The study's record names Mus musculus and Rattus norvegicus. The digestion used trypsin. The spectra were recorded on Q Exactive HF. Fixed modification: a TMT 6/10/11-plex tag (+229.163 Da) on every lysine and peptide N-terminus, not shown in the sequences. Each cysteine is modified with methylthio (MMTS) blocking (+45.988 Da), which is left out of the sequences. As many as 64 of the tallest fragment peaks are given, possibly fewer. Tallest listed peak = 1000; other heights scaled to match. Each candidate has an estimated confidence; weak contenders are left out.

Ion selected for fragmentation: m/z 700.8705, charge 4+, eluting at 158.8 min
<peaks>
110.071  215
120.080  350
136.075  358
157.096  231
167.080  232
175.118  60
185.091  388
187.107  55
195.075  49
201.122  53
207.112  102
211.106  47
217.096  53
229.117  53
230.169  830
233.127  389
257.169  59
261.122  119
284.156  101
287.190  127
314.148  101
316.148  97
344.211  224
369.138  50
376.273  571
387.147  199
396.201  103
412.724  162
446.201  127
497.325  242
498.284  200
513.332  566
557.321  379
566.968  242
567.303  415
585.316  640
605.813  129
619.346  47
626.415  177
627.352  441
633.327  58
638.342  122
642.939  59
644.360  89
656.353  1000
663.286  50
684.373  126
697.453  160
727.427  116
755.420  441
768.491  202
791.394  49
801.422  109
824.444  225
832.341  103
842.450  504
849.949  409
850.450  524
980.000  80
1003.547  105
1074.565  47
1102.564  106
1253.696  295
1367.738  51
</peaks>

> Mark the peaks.
110.07 is immonium H, 120.08 is immonium F, 136.08 is immonium Y, 157.10 is internal SP-CO, 167.08 is internal SP-H2O, 185.09 is internal SP, 187.11 is internal VS, 230.17 is tag ion, 233.13 is internal PY-CO, 257.17 is y2^2, 261.12 is internal PY, 284.16 is internal VSP, 287.19 is b1, 344.21 is b2, 376.27 is y1, 387.15 is internal PSSD, 446.20 is internal PSFN, 498.28 is b4, 513.33 is y2, 557.32 is a5, 566.97 is y14^3, 567.30 is b5-H2O, 585.32 is b5, 626.42 is y3, 627.35 is y10^2, 638.34 is b6-H2O, 656.35 is b6, 684.37 is y11^2, 697.45 is y4, 727.43 is a7, 755.42 is b7, 768.49 is y5, 801.42 is y13^2, 824.44 is b8-H2O, 842.45 is b8, 849.95 is y14^2, 850.45 is y14^2 iso1, 980.00 is y16^2, 1074.57 is a10, 1102.56 is b10, 1253.70 is y10, 1367.74 is y11

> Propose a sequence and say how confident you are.
GGPGSAVSPYPSFNPSSDVAALHK (very strong, 99%)

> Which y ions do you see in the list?
y1, y2, y3, y4, y5, y10, y11, y13, y14 and y16.